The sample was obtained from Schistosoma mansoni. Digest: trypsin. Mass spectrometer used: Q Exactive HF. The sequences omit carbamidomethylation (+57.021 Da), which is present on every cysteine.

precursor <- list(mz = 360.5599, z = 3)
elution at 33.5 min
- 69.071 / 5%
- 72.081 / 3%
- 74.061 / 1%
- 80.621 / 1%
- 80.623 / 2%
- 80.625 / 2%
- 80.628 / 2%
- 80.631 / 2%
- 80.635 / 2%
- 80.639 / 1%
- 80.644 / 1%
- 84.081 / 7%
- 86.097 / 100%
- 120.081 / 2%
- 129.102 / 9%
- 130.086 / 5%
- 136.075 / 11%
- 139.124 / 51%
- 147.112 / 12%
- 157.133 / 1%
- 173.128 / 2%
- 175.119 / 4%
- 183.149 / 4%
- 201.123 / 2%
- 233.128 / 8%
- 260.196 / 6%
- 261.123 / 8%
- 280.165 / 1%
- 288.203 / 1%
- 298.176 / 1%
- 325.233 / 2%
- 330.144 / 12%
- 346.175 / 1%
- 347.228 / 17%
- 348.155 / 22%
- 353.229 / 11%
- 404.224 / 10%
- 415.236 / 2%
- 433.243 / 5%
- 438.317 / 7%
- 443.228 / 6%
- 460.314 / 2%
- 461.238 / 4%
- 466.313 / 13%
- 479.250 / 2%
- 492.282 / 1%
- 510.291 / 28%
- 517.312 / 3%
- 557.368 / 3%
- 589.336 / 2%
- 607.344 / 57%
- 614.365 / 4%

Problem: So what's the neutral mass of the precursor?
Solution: 1078.658 Da, the result of (m/z minus 1.00728) times 3.

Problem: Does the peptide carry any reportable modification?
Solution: Nope.

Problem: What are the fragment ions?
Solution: 175.119 y1, 404.224 y3, 517.312 y4, 614.365 y5, 353.229 b3, 466.313 b4, 325.233 a3, 438.317 a4, 72.081 imm(V), 74.061 imm(T), 86.097 imm(L/I)

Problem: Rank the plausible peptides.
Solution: RPVLPITQR
P(correct): 98%